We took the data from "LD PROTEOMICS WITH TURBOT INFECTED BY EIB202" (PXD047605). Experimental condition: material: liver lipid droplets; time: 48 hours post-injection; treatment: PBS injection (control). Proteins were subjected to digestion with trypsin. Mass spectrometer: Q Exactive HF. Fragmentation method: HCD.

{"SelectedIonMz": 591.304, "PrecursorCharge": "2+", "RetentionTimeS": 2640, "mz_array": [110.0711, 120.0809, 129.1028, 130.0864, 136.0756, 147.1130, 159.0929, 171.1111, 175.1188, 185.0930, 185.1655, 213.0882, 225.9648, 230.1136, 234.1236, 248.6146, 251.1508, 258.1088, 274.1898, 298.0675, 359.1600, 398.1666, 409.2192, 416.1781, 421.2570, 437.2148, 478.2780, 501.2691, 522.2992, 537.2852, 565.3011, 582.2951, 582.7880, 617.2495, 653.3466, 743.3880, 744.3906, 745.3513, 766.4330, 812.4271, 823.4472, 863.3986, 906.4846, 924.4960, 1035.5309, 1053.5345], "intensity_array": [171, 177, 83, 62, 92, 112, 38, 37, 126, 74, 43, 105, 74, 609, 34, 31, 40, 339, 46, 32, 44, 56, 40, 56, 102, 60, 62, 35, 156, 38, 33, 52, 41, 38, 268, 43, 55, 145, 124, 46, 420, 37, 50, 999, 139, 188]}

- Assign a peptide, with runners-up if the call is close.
  [Carbamidomethyl]-AETGLMTFVR [85%]

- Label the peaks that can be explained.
  y1 = 175.1188; y2 = 274.1898; y3 = 421.2570; y4 = 522.2992; y5 = 653.3466; y6 = 766.4330; y7 = 823.4472; y8 = 924.4960; y9 = 1053.5345; b2 = 258.1088; b3 = 359.1600; b4 = 416.1781; y8-18 = 906.4846; y9-18 = 1035.5309; b4-18 = 398.1666; a2 = 230.1136; prec-18(2+) = 582.2951; prec-17(2+) = 582.7880; internal GL = 171.1111; imm F = 120.0809

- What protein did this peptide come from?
  Kynurenine 3-monooxygenase (LOC118284117, A0A8D3ARZ4), residues 144 to 153 (not unique: other genes encoding it, 2).

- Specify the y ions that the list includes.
  y1, y2, y3, y4, y5, y6, y7, y8 and y9.

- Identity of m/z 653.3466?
  At m/z 653.3466 the ion is y5, which denotes the last 5 residues (MTFVR), charge 1+.

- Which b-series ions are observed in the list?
  b2, b3 and b4.